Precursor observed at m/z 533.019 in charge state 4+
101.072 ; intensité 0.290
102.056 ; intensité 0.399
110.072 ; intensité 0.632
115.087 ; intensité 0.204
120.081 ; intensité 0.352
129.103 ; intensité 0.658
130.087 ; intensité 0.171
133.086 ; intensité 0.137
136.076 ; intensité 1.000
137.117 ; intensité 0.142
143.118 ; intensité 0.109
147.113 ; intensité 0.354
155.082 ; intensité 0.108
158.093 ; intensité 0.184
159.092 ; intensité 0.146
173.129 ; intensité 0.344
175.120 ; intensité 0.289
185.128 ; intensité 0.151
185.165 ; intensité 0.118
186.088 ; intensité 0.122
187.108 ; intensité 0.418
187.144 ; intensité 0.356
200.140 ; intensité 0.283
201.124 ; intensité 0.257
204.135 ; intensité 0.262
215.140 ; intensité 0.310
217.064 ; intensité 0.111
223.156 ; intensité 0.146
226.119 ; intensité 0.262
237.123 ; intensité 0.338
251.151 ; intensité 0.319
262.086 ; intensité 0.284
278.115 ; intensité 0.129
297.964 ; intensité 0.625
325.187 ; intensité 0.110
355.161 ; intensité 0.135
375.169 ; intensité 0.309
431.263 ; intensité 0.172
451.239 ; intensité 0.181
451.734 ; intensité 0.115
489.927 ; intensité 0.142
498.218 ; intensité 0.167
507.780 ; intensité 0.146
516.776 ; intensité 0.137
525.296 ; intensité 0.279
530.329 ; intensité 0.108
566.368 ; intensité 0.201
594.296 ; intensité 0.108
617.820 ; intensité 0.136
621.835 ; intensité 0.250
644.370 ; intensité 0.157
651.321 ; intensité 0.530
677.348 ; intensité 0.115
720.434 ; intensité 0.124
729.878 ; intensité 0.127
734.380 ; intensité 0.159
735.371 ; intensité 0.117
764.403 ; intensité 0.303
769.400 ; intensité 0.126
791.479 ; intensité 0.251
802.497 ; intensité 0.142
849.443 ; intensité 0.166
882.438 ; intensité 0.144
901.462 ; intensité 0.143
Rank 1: M[Oxidation]NLASEPQEVLHIGSAHNR[Label:13C(6)15N(4)] (99%)
Molecular formula: C82[13C]6H143N25[15N]4O30S
Monoisotopic mass: 2128.0359 Da
Share of listed intensity explained: 28%
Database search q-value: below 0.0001
Precursor neutral mass: 2128.047 Da
Order taken from the database: M1-N2, A4-E6, P7-Q8, E9-V10, S15-N18
Fragment ions: {"imm(Q)": 101.072, "imm(E)": 102.056, "imm(H)": 110.072, "y1": 185.128, "b2": 262.086, "internal-EPQ": 355.161, "b3": 375.169, "y8(2+)": 451.239, "y13(3+)": 489.927, "y9(2+)": 507.780, "y5": 594.296, "y11(2+)": 621.835, "y6": 651.321, "y12-17(2+)": 677.348, "y13(2+)": 734.380, "y7": 764.403, "y8": 901.462}

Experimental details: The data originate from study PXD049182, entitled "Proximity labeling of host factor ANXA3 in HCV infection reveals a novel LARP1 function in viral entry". Sample details: organism: Homo sapiens; hepatitis C virus; strain: Huh7.5; material: cell lysate streptavidin pull-down; extract: biotinylated proteins, streptavidin enrichment, in-gel trypsin digest. Digestion of the proteins employed trypsin. For these measurements the instrument was Q Exactive and fragmentation was done by HCD.